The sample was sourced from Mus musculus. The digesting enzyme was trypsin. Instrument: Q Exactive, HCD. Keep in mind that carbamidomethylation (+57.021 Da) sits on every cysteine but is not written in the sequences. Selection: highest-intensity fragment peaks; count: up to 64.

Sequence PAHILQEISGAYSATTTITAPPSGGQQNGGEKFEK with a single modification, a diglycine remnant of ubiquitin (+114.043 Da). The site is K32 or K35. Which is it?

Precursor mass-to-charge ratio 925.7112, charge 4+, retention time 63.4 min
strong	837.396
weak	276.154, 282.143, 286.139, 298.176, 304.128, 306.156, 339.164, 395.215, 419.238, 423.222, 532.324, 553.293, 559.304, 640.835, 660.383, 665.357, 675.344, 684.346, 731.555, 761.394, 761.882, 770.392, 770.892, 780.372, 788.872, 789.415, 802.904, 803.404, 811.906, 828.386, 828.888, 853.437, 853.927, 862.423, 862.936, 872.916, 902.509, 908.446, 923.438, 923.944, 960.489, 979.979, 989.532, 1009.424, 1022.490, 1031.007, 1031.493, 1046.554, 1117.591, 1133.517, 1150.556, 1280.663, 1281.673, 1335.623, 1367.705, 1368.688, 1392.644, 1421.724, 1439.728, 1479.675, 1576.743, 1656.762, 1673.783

y2 at 276.154 and y3 at 423.222: consistent with K32, not with K35. site: K32 | peptide: PAHILQEISGAYSATTTITAPPSGGQQNGGEK[+114.0429]FEK.

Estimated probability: 99%
Marked peaks: 276.15 y2; 282.14 PPS internal; 306.16 b3; 339.16 PPSG internal; 395.22 b7 2+; 419.24 b4; 423.22 y3; 532.32 b5; 559.30 b11 2+; 640.84 b12 2+; 660.38 b6; 665.36 y4; 675.34 b13-H2O 2+; 684.35 b13 2+; 761.39 b15-H2O 2+; 761.88 b15-NH3 2+; 770.39 b15 2+; 770.89 b15 2+ iso1; 788.87 y14 2+; 789.42 b7; 811.91 b16-H2O 2+; 828.39 y15-H2O 2+; 828.89 y15-NH3 2+; 837.40 y15 2+; 862.42 b17-H2O 2+; 862.94 b17-NH3 2+; 872.92 y16 2+; 902.51 b8; 908.45 y7; 923.44 y17 2+; 923.94 y17 2+ iso1; 979.98 y18 2+; 989.53 b9; 1022.49 y8; 1046.55 b10; 1117.59 b11; 1133.52 y9-NH3; 1150.56 y9; 1280.66 b12; 1281.67 b12 iso1; 1335.62 y11; 1367.71 b13; 1392.64 y12; 1479.68 y13; 1576.74 y14; 1656.76 y15-NH3; 1673.78 y15